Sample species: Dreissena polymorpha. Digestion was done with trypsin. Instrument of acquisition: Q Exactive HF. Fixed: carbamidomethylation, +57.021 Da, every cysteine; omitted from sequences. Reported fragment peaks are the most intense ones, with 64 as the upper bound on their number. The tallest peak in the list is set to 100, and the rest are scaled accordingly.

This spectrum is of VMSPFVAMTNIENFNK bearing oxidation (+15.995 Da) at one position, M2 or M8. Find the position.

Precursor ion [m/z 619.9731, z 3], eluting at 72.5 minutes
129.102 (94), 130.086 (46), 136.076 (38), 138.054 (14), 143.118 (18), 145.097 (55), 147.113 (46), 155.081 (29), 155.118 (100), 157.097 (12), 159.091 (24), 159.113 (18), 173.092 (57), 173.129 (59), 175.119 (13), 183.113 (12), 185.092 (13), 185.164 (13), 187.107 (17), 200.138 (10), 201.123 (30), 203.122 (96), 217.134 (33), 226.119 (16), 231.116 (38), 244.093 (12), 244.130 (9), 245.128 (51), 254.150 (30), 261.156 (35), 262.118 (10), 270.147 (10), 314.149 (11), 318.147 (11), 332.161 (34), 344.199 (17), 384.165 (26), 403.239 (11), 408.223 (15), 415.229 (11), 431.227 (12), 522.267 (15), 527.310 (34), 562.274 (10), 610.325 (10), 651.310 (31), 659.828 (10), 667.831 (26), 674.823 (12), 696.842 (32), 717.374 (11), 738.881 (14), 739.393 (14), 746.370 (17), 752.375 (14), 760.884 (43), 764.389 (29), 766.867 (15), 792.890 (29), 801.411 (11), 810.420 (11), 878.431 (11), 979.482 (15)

Placement on M8 fits b(2) at 231.116, b(3) at 318.147 and b(5) at 562.274; placement on M2 does not. With the modification at M8, the peptide reads VMSPFVAM[Oxidation]TNIENFNK.

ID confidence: 90%
Fragment ions:
* 129.102 = y(1)-H2O
* 130.086 = y(1)-NH3
* 147.113 = y(1)
* 203.122 = a(2)
* 231.116 = b(2)
* 244.130 = y(2)-NH3
* 261.156 = y(2)
* 314.149 = internal-SPF-H2O
* 318.147 = b(3)
* 332.161 = internal-SPF
* 344.199 = internal-PFV
* 408.223 = y(3)
* 431.227 = internal-SPFV
* 522.267 = y(4)
* 562.274 = b(5)
* 651.310 = y(5)
* 764.389 = y(6)
* 878.431 = y(7)
* 979.482 = y(8)